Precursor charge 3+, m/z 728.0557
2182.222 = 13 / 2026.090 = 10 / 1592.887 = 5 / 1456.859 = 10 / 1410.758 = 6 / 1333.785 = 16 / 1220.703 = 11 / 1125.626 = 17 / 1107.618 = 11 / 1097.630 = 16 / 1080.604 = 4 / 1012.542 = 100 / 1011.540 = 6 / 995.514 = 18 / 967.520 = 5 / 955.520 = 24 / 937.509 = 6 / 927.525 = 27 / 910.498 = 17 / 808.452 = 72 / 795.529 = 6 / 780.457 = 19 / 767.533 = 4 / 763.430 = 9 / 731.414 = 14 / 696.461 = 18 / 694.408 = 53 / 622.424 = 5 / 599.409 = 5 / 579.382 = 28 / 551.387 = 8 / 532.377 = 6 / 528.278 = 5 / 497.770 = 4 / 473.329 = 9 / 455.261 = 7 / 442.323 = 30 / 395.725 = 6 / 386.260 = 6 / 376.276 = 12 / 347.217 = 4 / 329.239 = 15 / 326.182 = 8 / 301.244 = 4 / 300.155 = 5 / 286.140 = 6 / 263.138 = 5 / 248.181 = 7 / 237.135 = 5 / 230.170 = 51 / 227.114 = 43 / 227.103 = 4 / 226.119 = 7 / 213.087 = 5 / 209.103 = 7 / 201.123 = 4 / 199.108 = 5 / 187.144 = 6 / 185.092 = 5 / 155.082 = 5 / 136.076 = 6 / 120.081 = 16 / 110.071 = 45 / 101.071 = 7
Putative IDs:
#1 [TMT6plex]-VIHDNFGIVEGLMTTVHA, high, 99%
Mods: a TMT 6/10/11-plex tag on the N-terminus
Elemental formula: C95[13C]4H157N24[15N]O28S
Theoretical neutral mass: 2181.1455 Da
Mass error: -0.1 ppm
Explained intensity: 71%
Backbone bonds with an ion: 12 of 17
Organism: Homo sapiens
Neutral mass: 2181.145 Da
Peptide ends: one end was not made by the enzyme
Order not shown by the fragments: V9-G11, L12-M13, H17-A18
What each peak is:
227.114 y2
326.182 y3
528.278 y5
329.239 b1
442.323 b2
579.382 b3
694.408 b4
808.452 b5
955.520 b6
1012.542 b7
1125.626 b8
1410.758 b11
209.103 y2-H2O
395.725 b5-H2O^2
937.509 b6-H2O
995.514 b7-NH3
497.770 b7-H2O^2
1107.618 b8-H2O
301.244 a1
551.387 a3
780.457 a5
927.525 a6
1097.630 a8
201.123 int TV
237.135 int VH
286.140 int VEG
300.155 int EGL
110.071 imm. H
120.081 imm. F
230.170 intact tag

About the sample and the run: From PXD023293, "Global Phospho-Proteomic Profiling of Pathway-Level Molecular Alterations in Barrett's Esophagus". The analysed material came from Homo sapiens. Sample conditions: material: esophageal biopsy; multiplexed: Barrett's esophagus, paired adjacent normal and non-Barrett's control biopsies. Cleaved with trypsin. Acquired on Q Exactive HF-X. The peak lists were processed by MaxQuant, which moves fragments of known charge to their 1+ m/z.